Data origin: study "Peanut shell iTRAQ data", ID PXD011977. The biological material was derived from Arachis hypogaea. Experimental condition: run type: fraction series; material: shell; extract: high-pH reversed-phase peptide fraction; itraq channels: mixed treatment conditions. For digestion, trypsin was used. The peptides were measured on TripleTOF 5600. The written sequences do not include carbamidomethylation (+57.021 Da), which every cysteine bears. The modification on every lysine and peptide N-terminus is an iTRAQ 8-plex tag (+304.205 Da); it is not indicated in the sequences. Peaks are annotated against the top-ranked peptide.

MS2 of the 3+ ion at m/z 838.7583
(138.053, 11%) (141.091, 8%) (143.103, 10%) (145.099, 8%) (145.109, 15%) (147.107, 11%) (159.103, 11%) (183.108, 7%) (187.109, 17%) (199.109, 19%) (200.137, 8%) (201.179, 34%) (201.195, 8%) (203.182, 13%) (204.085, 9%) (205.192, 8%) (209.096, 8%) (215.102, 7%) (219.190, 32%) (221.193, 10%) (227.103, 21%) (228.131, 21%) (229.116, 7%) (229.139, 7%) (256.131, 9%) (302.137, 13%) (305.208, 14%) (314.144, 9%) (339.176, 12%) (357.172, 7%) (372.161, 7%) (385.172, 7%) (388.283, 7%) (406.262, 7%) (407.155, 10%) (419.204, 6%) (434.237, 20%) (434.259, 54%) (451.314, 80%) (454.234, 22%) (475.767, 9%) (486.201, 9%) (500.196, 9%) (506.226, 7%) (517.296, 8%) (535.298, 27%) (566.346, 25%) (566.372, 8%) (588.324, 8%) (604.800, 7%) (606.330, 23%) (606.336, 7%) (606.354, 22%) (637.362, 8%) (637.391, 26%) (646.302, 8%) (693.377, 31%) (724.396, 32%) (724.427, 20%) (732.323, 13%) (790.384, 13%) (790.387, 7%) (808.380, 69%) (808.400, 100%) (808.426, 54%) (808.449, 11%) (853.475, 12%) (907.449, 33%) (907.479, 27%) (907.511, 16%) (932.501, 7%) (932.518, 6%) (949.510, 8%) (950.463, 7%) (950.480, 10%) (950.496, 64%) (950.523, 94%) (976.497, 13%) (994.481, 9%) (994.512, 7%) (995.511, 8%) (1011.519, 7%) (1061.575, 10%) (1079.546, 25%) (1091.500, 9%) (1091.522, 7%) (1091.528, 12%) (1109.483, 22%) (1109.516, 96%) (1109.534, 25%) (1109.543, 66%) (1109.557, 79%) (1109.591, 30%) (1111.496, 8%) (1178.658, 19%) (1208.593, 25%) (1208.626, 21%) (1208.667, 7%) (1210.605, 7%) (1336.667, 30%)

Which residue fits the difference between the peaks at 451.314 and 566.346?
Gap 115.032: aspartate (D), residue mass 115.027.

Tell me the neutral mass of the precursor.
2513.253 Da, which is the difference m/z − 1.00728 multiplied by 3.

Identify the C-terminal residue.
It is lysine (K).

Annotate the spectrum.
y1 +K	451.314
y2 +D	566.346
y3 +A	637.391
y4 +S	724.427
y5 +E	853.475
y6 +P	950.496
y6²⁺	475.767
y7 +E	1079.546
b1 +E	434.259
b2 +T	535.298
b3 +A	606.336
b4 +S	693.377
b5 +D	808.400
b6 +V	907.479
b7 +S	994.512
b8 +D	1109.534
b9 +V	1208.593
b10 +Q	1336.667
y6-H2O	932.501
b2-H2O	517.296
b3-H2O	588.324
b5-H2O	790.387
b7-H2O	976.497
b8-H2O	1091.522
a1	406.262
internal SDV	302.137
internal PESA	385.172
internal QVEP	454.234
b7+i	995.511

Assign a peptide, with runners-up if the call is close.
ETASDVSDVQVEPESADK
Match probability: 99%
Alternative assignments: none

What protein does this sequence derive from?
Elongation factor Ts, mitochondrial (EFTS, A0A444YZQ9), residues 459 to 476.

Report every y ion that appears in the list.
y1, y2, y3, y4, y5, y6 and y7.

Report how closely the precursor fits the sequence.
Taking 838.7604 as the calculated m/z, the error equals -2.5 ppm.